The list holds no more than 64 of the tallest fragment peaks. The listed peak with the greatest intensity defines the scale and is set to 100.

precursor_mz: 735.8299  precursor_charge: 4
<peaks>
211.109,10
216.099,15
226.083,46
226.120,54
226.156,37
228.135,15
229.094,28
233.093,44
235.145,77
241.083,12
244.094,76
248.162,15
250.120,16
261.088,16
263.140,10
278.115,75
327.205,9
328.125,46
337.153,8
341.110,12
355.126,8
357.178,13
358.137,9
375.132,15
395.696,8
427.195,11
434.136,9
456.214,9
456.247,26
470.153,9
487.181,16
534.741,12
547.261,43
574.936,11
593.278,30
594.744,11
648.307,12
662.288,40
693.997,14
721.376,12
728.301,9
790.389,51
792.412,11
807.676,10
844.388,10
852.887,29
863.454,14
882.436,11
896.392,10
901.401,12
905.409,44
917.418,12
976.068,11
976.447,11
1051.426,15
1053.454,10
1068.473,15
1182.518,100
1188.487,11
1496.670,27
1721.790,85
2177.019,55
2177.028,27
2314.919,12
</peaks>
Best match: YNNEQDPKTEPQSNINYDKDNNSGR (secure, 99%)
PTMs: none; Elemental formula: C120H182N38O49; Calculated mass: 2939.2918 Da; Error: -0.4 ppm; Share of listed intensity explained: 66%; Bonds covered: 13 of 24; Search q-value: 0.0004; From protein: Pre-mRNA-splicing regulator, putative (PF3D7_1230800, Q8I5B2); Taxon: Plasmodium falciparum; Precursor neutral mass: 2939.290 Da
Peak assignments:
1182.52  y10
1721.79  y15
244.09  internal-NE
278.12  b2
2177.02  y19
226.12  internal-PQ
790.39  y7
226.08  internal-NE-H2O
905.41  y8
547.26  y5
662.29  y6
226.16  internal-PK
852.89  y15-NH3²⁺
229.09  internal-NN
1496.67  y13
456.25  internal-PKTE
261.09  b2-NH3
487.18  internal-NEQD
250.12  a2
228.14  internal-NI
1068.47  y9
216.10  internal-QS
375.13  b3-NH3
694.00  y18³⁺
648.31  y11²⁺
534.74  y9²⁺
427.20  internal-PQSN
976.45  y17²⁺
358.14  internal-NNE
327.21  internal-PKT
395.70  y7²⁺

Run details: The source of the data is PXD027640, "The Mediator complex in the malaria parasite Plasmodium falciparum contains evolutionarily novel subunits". Biological source: Plasmodium falciparum 3D7. Conditions of this sample: strain: 3D7; genotype: PfMed31 HA-tagged; treatment: bait: PfMed31-HA. The protease here was trypsin. Spectra from Q Exactive.